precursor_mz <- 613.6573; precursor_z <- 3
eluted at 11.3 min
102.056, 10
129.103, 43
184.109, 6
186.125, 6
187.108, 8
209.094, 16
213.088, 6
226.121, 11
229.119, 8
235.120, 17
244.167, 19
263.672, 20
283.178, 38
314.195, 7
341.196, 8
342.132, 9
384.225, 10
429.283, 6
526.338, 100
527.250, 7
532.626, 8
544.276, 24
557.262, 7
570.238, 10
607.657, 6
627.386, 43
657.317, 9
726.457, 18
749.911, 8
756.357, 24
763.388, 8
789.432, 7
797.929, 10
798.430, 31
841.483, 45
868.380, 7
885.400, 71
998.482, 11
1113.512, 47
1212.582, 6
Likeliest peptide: KATNEPDEIDVTPGKPK - very high
PTMs: none
Formula: C79H131N21O29
Precursor mass error: +4.3 ppm
Cleavages seen: 9 of 16
Source protein: Sec-independent protein translocase protein TatA (tatA, A0A4P6HNK4)
Location: 41-57
Peak labels: 244.167 -> y2; 429.283 -> y4; 526.338 -> y5; 263.672 -> y5(2+); 627.386 -> y6; 314.195 -> y6(2+); 726.457 -> y7; 841.483 -> y8; 544.276 -> b5; 756.357 -> b7; 885.400 -> b8; 998.482 -> b9; 1113.512 -> b10; 557.262 -> b10(2+); 1212.582 -> b11; 657.317 -> b12(2+); 129.103 -> y1-H2O; 283.178 -> b3-H2O; 527.250 -> b5-NH3; 868.380 -> b8-NH3; 607.657 -> parent-H2O(3+); 186.125 -> internal GK; 213.088 -> internal PD; 229.119 -> internal ID; 342.132 -> internal EPD; 384.225 -> internal TPGK; 102.056 -> imm(E)

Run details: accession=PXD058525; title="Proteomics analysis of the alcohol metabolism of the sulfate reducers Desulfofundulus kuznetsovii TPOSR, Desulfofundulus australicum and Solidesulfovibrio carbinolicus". Conditions of this sample: material: cells; genotype: wild type; treatment: electron donor: ethanol; dose: 20 mM; medium: sulfate basal medium with cobalt and vitamin B12; time: mid-exponential phase. Protease for the digest: trypsin. Which instrument and fragmentation? Orbitrap Exploris 480 and HCD.